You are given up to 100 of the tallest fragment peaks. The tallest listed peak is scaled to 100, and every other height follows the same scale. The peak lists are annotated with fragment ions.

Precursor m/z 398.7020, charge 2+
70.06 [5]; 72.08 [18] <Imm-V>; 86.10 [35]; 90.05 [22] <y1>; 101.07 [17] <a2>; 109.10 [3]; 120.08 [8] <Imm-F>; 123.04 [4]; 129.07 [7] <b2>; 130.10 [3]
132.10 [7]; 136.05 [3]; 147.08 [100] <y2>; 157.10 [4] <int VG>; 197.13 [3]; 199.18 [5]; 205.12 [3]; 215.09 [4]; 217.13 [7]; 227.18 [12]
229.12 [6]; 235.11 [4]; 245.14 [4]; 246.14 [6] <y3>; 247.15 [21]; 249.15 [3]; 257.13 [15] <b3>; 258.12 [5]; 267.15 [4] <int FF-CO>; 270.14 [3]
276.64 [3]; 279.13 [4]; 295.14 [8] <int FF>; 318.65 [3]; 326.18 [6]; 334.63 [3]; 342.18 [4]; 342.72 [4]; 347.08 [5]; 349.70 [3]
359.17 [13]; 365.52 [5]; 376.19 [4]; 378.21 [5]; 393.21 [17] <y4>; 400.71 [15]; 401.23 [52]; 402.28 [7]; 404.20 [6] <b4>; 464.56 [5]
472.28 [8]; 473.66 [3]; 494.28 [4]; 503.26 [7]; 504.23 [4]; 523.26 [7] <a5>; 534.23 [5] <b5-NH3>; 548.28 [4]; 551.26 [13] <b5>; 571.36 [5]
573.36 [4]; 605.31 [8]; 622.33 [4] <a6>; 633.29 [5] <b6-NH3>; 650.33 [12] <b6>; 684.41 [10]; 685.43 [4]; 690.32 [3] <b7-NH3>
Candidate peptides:
1. AGQFFVGA | 0.99
Mods: none
Calculated monoisotopic mass: 795.3915 Da
Precursor error: -2.6 ppm
From protein: Methanol dehydrogenase, large subunit (mxaF, G4SV13)
Observed mass: 795.389 Da
Specificity: one end was not made by the enzyme
Residues whose order the peaks leave open: A1-G2

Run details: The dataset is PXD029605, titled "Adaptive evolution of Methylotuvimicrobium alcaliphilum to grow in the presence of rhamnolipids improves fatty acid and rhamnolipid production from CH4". The sample originates from Methylotuvimicrobium alcaliphilum 20Z. Digestion was done with trypsin. Mass spectrometer used: 6550 iFunnel Q-TOF LC/MS.